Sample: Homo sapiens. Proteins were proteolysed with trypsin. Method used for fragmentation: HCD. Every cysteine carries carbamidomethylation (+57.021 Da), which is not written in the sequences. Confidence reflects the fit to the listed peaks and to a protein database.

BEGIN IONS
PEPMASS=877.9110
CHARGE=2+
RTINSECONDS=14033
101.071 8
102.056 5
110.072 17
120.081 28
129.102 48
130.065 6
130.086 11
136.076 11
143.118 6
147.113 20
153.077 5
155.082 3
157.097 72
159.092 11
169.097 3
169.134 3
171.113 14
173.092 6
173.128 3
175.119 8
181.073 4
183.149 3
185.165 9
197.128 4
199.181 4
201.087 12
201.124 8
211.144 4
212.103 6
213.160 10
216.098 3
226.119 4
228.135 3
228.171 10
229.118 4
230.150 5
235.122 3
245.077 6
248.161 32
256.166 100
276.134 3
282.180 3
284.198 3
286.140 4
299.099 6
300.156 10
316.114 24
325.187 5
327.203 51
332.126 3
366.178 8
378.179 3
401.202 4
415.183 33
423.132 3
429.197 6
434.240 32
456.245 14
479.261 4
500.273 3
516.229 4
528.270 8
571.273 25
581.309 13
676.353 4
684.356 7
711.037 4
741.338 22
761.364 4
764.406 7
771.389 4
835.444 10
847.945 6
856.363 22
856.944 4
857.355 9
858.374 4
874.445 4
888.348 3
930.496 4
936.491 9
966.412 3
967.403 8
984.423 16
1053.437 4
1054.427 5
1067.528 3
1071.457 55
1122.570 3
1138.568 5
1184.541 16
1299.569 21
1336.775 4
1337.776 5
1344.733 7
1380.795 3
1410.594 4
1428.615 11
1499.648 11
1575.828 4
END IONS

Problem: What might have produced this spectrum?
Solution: [Carbamyl]-LVAEDLSQDCFWTK [confident]

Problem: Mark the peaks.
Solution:
y1: 147.11
y2: 248.16
y3: 434.24
y4: 581.31
y5: 741.34
y6: 856.36
y7: 984.42
y8: 1071.46
y9: 1184.54
y10: 1299.57
y11: 1428.62
y12: 1499.65
b1: 157.10
b2: 256.17
b3: 327.20
b4: 456.25
b5: 571.27
b6: 684.36
b7: 771.39
y1-NH3: 130.09
y2-H2O: 230.15
y7-H2O: 966.41
y7-NH3: 967.40
y8-NH3: 1054.43
y11-H2O: 1410.59
a1: 129.10
a2: 228.17
int. VA-CO: 143.12
int. VA: 171.11
int. AE-CO: 173.09
int. LS-CO: 173.13
int. AE: 201.09
int. LS: 201.12
int. SQ: 216.10
int. DL: 229.12
int. ED: 245.08
int. VAE: 300.16
int. AED: 316.11
int. VAED: 415.18
int. DCF: 423.13
int. AEDL: 429.20
immonium Q: 101.07
immonium E: 102.06
immonium F: 120.08
immonium W: 159.09

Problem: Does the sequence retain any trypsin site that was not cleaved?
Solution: Count: 0.

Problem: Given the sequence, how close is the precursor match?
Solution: The calculated m/z comes out at 877.9063, for an error of +5.3 ppm.

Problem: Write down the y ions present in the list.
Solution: y1, y2, y3, y4, y5, y6, y7, y8, y9, y10, y11 and y12.

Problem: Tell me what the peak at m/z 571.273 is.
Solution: What appears at m/z 571.273 is b5, namely the first 5 residues (LVAED), charge 1+.